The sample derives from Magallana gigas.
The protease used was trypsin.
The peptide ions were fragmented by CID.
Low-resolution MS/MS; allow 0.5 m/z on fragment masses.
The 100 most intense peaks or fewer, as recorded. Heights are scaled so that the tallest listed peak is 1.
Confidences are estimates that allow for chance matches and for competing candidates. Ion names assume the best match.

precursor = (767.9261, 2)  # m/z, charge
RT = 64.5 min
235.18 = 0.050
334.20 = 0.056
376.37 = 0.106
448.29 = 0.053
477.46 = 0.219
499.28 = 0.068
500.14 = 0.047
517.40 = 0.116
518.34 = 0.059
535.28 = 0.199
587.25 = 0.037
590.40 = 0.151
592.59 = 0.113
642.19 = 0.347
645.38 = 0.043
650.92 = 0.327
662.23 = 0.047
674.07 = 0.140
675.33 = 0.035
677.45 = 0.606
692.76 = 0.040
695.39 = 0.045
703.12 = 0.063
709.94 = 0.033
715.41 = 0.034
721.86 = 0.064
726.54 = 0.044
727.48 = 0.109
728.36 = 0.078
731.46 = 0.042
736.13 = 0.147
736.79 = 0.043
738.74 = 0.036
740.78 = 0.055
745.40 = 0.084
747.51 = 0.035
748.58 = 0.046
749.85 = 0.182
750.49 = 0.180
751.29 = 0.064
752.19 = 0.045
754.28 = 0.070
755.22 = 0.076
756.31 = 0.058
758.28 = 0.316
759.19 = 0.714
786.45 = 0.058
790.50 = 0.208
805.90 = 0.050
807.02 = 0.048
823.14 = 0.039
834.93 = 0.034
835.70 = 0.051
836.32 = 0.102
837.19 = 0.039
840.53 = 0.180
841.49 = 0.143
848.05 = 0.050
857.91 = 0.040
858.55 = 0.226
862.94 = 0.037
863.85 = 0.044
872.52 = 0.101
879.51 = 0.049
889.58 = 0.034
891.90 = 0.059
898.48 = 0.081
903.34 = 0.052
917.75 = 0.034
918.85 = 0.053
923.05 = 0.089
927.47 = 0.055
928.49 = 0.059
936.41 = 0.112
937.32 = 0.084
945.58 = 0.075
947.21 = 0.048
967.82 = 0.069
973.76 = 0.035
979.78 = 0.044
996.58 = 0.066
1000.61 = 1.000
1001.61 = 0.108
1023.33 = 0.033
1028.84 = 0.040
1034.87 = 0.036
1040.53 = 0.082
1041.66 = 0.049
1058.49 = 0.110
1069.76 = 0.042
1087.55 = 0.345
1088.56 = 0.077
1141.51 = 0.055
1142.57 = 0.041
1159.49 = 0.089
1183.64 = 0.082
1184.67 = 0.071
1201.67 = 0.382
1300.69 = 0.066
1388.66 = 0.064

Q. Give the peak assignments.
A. 1000.61 (y9), 759.19 (precursor-H2O 2+), 677.45 (y6), 1201.67 (y11), 1087.55 (y10), 650.92 (y12 2+), 858.55 (b8), 477.46 (y4), 790.50 (y7), 535.28 (b5), 840.53 (b8-H2O), 590.40 (y5), 517.40 (b5-H2O), 592.59 (y11-H2O 2+), 1058.49 (b10), 727.48 (b7-H2O), 1001.61 (y9 isotope), 376.37 (y3), 745.40 (b7), 1040.53 (b10-H2O), 1183.64 (y11-H2O), 1088.56 (y10 isotope), 945.58 (b9), 1300.69 (y12), 928.49 (b9-NH3), 334.20 (b3), 927.47 (b9-H2O), 448.29 (b4), 235.18 (b2)

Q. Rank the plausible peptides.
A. SFVNSPILSLTTQK (confident)